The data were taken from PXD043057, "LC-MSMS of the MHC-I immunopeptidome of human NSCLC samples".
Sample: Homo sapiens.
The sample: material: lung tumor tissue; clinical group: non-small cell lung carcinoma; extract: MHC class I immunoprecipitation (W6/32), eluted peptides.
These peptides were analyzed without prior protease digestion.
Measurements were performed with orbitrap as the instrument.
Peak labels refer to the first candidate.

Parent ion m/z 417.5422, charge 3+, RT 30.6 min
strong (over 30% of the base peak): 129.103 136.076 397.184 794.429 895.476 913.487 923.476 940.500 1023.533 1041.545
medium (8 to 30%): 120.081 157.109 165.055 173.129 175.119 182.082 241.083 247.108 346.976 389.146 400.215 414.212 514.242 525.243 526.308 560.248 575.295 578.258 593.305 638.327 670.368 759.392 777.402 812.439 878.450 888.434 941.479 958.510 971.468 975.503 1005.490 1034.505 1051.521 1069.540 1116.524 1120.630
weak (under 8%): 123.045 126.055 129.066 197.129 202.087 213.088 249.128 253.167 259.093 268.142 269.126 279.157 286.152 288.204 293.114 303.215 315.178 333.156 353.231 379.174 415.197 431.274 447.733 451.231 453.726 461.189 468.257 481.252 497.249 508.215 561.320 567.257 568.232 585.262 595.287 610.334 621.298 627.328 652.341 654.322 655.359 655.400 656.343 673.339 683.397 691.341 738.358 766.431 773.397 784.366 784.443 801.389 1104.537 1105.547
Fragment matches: imm. Y = 136.08, y1 = 182.08, b2-H2O = 241.08, b2 = 259.09, y2-NH3 = 293.11, b3-H2O = 397.18, int(ERQ) = 414.21, b3 = 415.20, b4-H2O = 525.24, y4-NH3 = 578.26, y4 = 595.29, b5-H2O = 638.33, b5 = 656.34, y5-NH3 = 691.34, a6 = 784.44, b6-H2O = 794.43, b6 = 812.44, a7 = 913.49, b7-H2O = 923.48, b7 = 941.48, y7-NH3 = 975.50, a8 = 1041.55, b8-H2O = 1051.52, b8 = 1069.54, y8-NH3 = 1104.54, y8-NH3 iso1 = 1105.55
Proposed peptides:
#1 EERQLREQY, 99%
Precursor error: -0.3 ppm
Bond coverage: 6 of 8
From protein: Poly(A)-specific ribonuclease PARN (PARN, O95453)
Residues whose order the peaks leave open: Q4-L5